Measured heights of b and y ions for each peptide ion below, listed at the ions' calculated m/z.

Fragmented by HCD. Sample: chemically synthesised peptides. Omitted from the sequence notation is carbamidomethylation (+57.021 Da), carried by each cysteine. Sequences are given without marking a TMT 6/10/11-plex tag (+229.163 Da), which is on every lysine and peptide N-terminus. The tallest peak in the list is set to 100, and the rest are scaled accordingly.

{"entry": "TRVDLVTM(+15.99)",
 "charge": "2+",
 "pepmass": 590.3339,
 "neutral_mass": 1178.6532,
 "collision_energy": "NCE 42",
 "peakList": [[166.053, 12, "y1"], [267.101, 8, "y2"], [331.218, 1, "b1"], [351.211, 100, "b4++"], [407.753, 18, "b5++"], [457.287, 12, "b6++"], [487.319, 2, "b2"], [507.811, 6, "b7++"], [701.414, 16, "b4"], [814.498, 10, "b5"], [913.567, 4, "b6"]]}

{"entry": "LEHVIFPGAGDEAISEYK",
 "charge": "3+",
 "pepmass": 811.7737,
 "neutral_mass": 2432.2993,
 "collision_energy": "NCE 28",
 "peakList": [[305.182, 10, "b3++"], [343.254, 1, "b1"], [354.716, 31, "b4++"], [376.276, 20, "y1"], [411.258, 34, "b5++"], [434.753, 1, "y5++"], [472.297, 4, "b2"], [484.792, 24, "b6++"], [533.318, 2, "b7++"], [539.339, 38, "y2"], [561.829, 9, "b8++"], [597.348, 11, "b9++"], [609.356, 17, "b3"], [625.858, 5, "b10++"], [668.382, 23, "y3"], [683.372, 21, "b11++"], [708.424, 25, "b4"], [733.372, 60, "y12++"], [747.893, 45, "b12++"], [755.414, 100, "y4"], [783.412, 68, "b13++"], [806.906, 18, "y13++"], [821.508, 46, "b5"], [839.954, 14, "b14++"], [868.498, 28, "y5"], [883.470, 4, "b15++"], [939.535, 16, "y6"], [947.991, 3, "b16++"], [968.577, 52, "b6"], [1068.578, 6, "y7"], [1122.651, 1, "b8"], [1183.604, 3, "y8"], [1193.688, 2, "b9"], [1240.626, 7, "y9"], [1250.709, 1, "b10"], [1311.663, 2, "y10"], [1368.684, 4, "y11"], [1465.737, 10, "y12"], [1565.816, 2, "b13"], [1612.806, 1, "y13"]]}

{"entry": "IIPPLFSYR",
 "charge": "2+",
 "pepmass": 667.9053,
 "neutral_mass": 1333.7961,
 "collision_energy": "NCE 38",
 "peakList": [[175.119, 25, "y1"], [338.182, 5, "y2"], [343.254, 100, "b1"], [391.713, 2, "y6++"], [425.214, 4, "y3"], [440.240, 4, "y7++"], [456.338, 80, "b2"], [553.391, 3, "b3"], [572.283, 3, "y4"], [685.367, 1, "y5"], [763.528, 13, "b5"], [782.420, 9, "y6"], [879.472, 63, "y7"], [910.596, 2, "b6"], [992.556, 21, "y8"], [997.628, 2, "b7"], [1160.692, 3, "b8"]]}

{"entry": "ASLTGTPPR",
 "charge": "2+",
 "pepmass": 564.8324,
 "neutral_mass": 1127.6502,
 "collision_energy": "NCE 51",
 "peakList": [[175.119, 78, "y1"], [272.172, 17, "y2"], [301.207, 53, "b1"], [369.224, 44, "y3"], [388.239, 100, "b2"], [470.272, 5, "y4"], [501.323, 60, "b3"], [527.294, 6, "y5"], [602.371, 43, "b4"], [628.341, 5, "y6"], [659.393, 55, "b5"], [741.425, 4, "y7"], [760.440, 8, "b6"], [828.457, 4, "y8"]]}

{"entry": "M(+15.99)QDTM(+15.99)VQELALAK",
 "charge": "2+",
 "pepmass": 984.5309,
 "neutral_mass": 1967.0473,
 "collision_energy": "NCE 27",
 "peakList": [[376.276, 100, "y1"], [377.206, 31, "b1"], [447.313, 90, "y2"], [505.264, 12, "b2"], [560.397, 54, "y3"], [620.291, 85, "b3"], [631.434, 46, "y4"], [721.339, 9, "b4"], [744.518, 32, "y5"], [868.374, 8, "b5"], [873.561, 20, "y6"], [967.443, 16, "b6"], [1001.619, 34, "y7"], [1095.501, 8, "b7"], [1100.688, 11, "y8"], [1224.544, 11, "b8"], [1247.723, 6, "y9"], [1348.771, 32, "y10"], [1408.665, 10, "b10"], [1463.798, 4, "y11"], [1521.749, 11, "b11"], [1591.856, 6, "y12"], [1592.786, 10, "b12"]]}

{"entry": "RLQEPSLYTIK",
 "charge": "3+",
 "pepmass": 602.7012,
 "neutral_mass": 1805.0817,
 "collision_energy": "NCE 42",
 "peakList": [[193.639, 7, "b1++"], [314.211, 10, "b3++"], [376.276, 100, "y1"], [378.732, 26, "b4++"], [386.271, 6, "b1"], [427.258, 20, "b5++"], [470.774, 35, "b6++"], [489.360, 52, "y2"], [499.355, 6, "b2"], [527.316, 17, "b7++"], [590.407, 57, "y3"], [608.848, 13, "b8++"], [627.414, 6, "b3"], [659.372, 5, "b9++"], [753.471, 30, "y4"], [756.457, 14, "b4"], [866.555, 6, "y5"], [940.541, 16, "b6"], [953.587, 5, "y6"], [1050.640, 5, "y7"], [1053.625, 9, "b7"]]}